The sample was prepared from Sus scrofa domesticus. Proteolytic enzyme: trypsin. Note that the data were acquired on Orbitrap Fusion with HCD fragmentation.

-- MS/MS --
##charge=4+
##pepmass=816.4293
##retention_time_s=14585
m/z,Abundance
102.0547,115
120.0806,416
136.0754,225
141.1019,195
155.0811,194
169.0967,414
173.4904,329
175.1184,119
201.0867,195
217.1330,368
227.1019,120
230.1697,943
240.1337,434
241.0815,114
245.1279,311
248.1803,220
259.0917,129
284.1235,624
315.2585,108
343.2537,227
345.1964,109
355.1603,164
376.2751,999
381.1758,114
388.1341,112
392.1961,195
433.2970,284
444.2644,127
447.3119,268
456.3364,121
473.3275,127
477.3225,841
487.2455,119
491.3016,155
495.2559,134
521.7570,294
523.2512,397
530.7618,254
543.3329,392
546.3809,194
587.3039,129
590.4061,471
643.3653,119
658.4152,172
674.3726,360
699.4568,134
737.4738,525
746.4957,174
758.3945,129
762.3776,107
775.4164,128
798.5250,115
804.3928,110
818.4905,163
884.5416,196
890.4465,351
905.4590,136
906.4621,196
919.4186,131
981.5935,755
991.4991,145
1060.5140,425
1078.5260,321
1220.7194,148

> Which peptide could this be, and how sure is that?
{"(+229.16)-DVVMTDTSIAEEPAAPGEPAAPFFITK(+229.16)": "99%"}

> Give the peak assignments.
{"y1": 376.2751, "y2": 477.3225, "y3": 590.4061, "y4": 737.4738, "y5": 884.5416, "y6": 981.5935, "y6²⁺": 491.3016, "y9": 1220.7194, "b1": 345.1964, "b2": 444.2644, "b3": 543.3329, "b4": 674.3726, "b5": 775.4164, "b6": 890.4465, "b7": 991.4991, "b8": 1078.5260, "b8-H2O": 1060.5140, "internal-PA-CO": 141.1019, "internal-PG": 155.0811, "internal-PA": 169.0967, "internal-AE": 201.0867, "internal-PF-CO": 217.1330, "internal-EP": 227.1019, "internal-PAA": 240.1337, "internal-EE-H2O": 241.0815, "internal-PF": 245.1279, "internal-EE": 259.0917, "internal-PGE": 284.1235, "internal-APGE": 355.1603, "internal-PGEP": 381.1758, "internal-PFF": 392.1961, "internal-PAAPGE": 523.2512, "imm(E)": 102.0547, "imm(F)": 120.0806, "cleaved tag": 230.1697}

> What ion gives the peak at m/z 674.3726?
m/z: 674.3726 | Ion: b4 | Description: the first 4 residues (DVVM), charge 1+